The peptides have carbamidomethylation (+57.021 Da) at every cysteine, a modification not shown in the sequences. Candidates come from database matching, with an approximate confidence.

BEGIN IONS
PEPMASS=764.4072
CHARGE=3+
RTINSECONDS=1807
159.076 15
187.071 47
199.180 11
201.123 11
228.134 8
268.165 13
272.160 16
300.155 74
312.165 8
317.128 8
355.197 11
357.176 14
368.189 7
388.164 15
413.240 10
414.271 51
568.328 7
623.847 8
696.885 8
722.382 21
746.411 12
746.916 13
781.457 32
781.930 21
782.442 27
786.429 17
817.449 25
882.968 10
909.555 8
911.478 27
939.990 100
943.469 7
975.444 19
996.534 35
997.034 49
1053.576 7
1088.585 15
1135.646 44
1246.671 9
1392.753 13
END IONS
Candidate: GEILGGMAAVEQPEKPAAQPK(+42.01)K (0.85); anything else (0.15)
Elemental formula: C100H167N27O32S
Monoisotopic mass: 2290.1991 Da
Bonds covered: 13 of 21
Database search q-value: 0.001
Precursor neutral mass: 2290.200 Da
Assignments: 414.271 = y3, 781.457 = y7, 909.555 = y8, 1135.646 = y10, 568.328 = y10(2+), 1392.753 = y12, 696.885 = y12(2+), 746.411 = y13(2+), 781.930 = y14(2+), 817.449 = y15(2+), 882.968 = y16(2+), 911.478 = y17(2+), 939.990 = y18(2+), 996.534 = y19(2+), 187.071 = b2, 300.155 = b3, 413.240 = b4, 1246.671 = y11-NH3, 623.847 = y11-NH3(2+), 159.076 = a2, 272.160 = a3, 228.134 = int(LGG), 268.165 = int(PK(+42.01)), 317.128 = int(GGMA), 355.197 = int(PEK), 357.176 = int(VEQ), 746.916 = y13(2+) iso1, 997.034 = y19(2+) iso1

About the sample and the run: The sample: method: data-dependent acquisition. The peptides result from digestion with trypsin. The data were collected using HCD fragmentation.